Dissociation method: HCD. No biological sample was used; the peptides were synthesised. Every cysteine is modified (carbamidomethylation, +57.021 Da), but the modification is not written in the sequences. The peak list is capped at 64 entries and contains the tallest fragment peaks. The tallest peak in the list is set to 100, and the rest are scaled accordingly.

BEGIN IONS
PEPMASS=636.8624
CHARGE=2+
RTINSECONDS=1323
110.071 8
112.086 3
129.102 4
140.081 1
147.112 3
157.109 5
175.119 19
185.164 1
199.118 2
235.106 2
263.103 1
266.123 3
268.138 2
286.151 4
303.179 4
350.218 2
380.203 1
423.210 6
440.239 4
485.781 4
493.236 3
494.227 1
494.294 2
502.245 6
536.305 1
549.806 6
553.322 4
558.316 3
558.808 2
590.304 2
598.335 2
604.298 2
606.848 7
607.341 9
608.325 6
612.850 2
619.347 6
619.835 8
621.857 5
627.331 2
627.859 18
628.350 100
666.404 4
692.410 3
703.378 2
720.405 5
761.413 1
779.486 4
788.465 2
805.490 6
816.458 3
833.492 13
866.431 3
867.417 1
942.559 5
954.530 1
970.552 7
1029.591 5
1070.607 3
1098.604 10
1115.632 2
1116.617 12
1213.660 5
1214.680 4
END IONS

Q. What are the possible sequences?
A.
- RSSYLLIHQR | 99%

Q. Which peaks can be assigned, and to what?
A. y1 at 175.12 | y2 at 303.18 | y3 at 440.24 | y4 at 553.32 | y5 at 666.40 | y6 at 779.49 | y7 at 942.56 | y8 at 1029.59 | y9 at 1116.62 | y9^2+ at 558.81 | b4 at 494.23 | b6 at 720.41 | b7 at 833.49 | b8 at 970.55 | b8^2+ at 485.78 | b9 at 1098.60 | b9^2+ at 549.81 | y1-H2O at 157.11 | y2-NH3 at 286.15 | y3-NH3 at 423.21 | b5-NH3 at 590.30 | b6-NH3 at 703.38 | b7-NH3 at 816.46 | a6 at 692.41 | a7 at 805.49 | a9 at 1070.61 | precursor-H2O^2+ at 627.86 | precursor-NH3^2+ at 628.35 | internal-HQ at 266.12 | immonium H at 110.07 | immonium R-NH3 at 112.09

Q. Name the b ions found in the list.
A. b4, b6, b7, b8 and b9.

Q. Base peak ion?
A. m/z 628.350 is labelled precursor-NH3^2+, which refers to the whole peptide after loss of ammonia.

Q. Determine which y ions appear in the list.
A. y1, y2, y3, y4, y5, y6, y7, y8 and y9.

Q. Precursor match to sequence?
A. Compared with the calculated m/z (636.8622), the error amounts to +0.3 ppm.